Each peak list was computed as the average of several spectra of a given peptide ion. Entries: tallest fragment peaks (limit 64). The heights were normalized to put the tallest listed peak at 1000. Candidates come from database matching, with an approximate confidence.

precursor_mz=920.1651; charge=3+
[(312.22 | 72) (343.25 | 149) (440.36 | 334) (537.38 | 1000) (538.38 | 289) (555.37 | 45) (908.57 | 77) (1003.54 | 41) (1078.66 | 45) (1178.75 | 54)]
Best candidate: VVVSLGPQGALGVDSENC[+57.0215]IQVVPPPVK (60%)
Peak identities: 537.38 is y5; 440.36 is y4; 538.38 is y5 M+1; 343.25 is y3; 908.57 is b10; 1178.75 is y23-H2O++; 555.37 is b6; 1078.66 is b12

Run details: Organism of origin: Escherichia coli. Peptide fragmentation: HCD. Fragments were measured at unit resolution, so match them within 0.5 m/z.